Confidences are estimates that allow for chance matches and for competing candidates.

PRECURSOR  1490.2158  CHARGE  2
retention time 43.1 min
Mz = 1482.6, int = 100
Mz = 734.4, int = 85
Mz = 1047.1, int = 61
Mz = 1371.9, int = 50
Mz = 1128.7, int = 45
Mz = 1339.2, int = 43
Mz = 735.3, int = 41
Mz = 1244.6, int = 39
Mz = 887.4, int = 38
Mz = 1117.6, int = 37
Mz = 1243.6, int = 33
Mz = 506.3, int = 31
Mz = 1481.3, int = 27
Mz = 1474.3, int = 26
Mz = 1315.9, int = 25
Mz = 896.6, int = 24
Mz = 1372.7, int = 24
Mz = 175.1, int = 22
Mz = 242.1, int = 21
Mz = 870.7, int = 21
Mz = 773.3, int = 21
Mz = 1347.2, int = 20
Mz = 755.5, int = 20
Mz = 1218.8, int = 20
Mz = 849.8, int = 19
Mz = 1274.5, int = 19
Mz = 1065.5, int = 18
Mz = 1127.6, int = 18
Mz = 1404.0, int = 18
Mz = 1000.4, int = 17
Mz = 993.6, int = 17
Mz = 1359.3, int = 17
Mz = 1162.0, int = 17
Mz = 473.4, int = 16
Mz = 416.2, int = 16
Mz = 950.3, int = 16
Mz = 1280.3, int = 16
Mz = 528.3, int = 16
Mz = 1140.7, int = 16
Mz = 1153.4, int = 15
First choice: SSLQENLDLKDKQASEENTDVETVMR
Estimated confidence: very likely, 90%
Not ruled out: nothing close
Formula: C121H203N35O50S; Calculated mass: 2978.4139 Da; Share of listed intensity explained: 46%; Backbone bonds with an ion: 9 of 25; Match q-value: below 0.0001; Protein: Supervillin (Svil, Q8K4L3); Neutral mass: 2978.417 Da; Stretches of unproven order: S1-Q4, E5-D8, Q13-N18, T19-D20, V21-E22, T23-R26
What each peak is:
Mz = 1482.6, int = 100, assignment = unknown
Mz = 734.4, int = 85, assignment = y6+
Mz = 1047.1, int = 61, assignment = y18++
Mz = 1371.9, int = 50, assignment = b12+
Mz = 1128.7, int = 45, assignment = b10+
Mz = 1339.2, int = 43, assignment = unknown
Mz = 735.3, int = 41, assignment = y6+ isotope
Mz = 1244.6, int = 39, assignment = unknown
Mz = 887.4, int = 38, assignment = b8+
Mz = 1117.6, int = 37, assignment = unknown
Mz = 1243.6, int = 33, assignment = b11+
Mz = 506.3, int = 31, assignment = y4+
Mz = 1481.3, int = 27, assignment = precursor-H2O++
Mz = 1474.3, int = 26, assignment = unknown
Mz = 1315.9, int = 25, assignment = unknown
Mz = 896.6, int = 24, assignment = unknown
Mz = 1372.7, int = 24, assignment = b12+ isotope
Mz = 175.1, int = 22, assignment = b2+ or y1+
Mz = 242.1, int = 21, assignment = unknown
Mz = 870.7, int = 21, assignment = unknown
Mz = 773.3, int = 21, assignment = unknown
Mz = 1347.2, int = 20, assignment = unknown
Mz = 755.5, int = 20, assignment = unknown
Mz = 1218.8, int = 20, assignment = unknown
Mz = 849.8, int = 19, assignment = unknown
Mz = 1274.5, int = 19, assignment = unknown
Mz = 1065.5, int = 18, assignment = unknown
Mz = 1127.6, int = 18, assignment = unknown
Mz = 1404.0, int = 18, assignment = unknown
Mz = 1000.4, int = 17, assignment = b9+
Mz = 993.6, int = 17, assignment = unknown
Mz = 1359.3, int = 17, assignment = unknown
Mz = 1162.0, int = 17, assignment = unknown
Mz = 473.4, int = 16, assignment = unknown
Mz = 416.2, int = 16, assignment = b4+
Mz = 950.3, int = 16, assignment = y8+
Mz = 1280.3, int = 16, assignment = unknown
Mz = 528.3, int = 16, assignment = b5-NH3+
Mz = 1140.7, int = 16, assignment = unknown
Mz = 1153.4, int = 15, assignment = unknown

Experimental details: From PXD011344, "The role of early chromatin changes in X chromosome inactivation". In terms of species, the sample is from Mus musculus. Conditions of this sample: strain: TX1072 female embryonic stem cell line or derived clone; material: embryonic stem cell nuclear extract; extract: anti-FLAG immunoprecipitation, on-bead digest. Cleaved with trypsin. The peptide ions were fragmented by HCD; the mass spectrometer was Orbitrap Fusion. Fragment masses are of low resolution, good to about 0.5 m/z.